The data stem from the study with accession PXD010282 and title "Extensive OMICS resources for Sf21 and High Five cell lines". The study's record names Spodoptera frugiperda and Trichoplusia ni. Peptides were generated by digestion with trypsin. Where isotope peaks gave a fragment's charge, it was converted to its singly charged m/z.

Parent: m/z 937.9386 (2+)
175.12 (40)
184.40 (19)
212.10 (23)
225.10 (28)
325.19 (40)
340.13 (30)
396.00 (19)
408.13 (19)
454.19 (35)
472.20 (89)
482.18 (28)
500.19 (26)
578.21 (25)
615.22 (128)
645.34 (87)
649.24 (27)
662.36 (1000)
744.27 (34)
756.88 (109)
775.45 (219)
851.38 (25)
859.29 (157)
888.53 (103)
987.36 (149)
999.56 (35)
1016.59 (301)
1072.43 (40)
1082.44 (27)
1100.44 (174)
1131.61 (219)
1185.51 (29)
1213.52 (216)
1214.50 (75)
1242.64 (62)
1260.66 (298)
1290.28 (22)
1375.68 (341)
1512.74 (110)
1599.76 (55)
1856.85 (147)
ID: SGMSHDEDQLIPNLYR (high)
Monoisotopic mass: 1873.8629 Da | Share of listed intensity explained: 90% | Bond coverage: 10 of 15 | Precursor neutral mass: 1873.863 Da | Order not shown by the fragments: S1-M3, P12-Y15
Marked peaks: y_5 (662.36), y_11 (1375.68), y_8 (1016.59), y_10 (1260.66), y_9 (1131.61), y_6 (775.45), b_11 (1213.52), b_10 (1100.44), b_8 (859.29), b_9 (987.36), b_6 (615.22), y_12 (1512.74), y_12++ (756.88), y_7 (888.53), a_5 (472.20), y_5-NH3 (645.34), y_10-H2O (1242.64), y_13 (1599.76), internal IPN (325.19), a_10 (1072.43), y_1 (175.12), y_8-NH3 (999.56), internal SHD (340.13), internal SH (225.10), b_5-H2O (482.18), b_10-H2O (1082.44), b_5 (500.19), internal PN (212.10)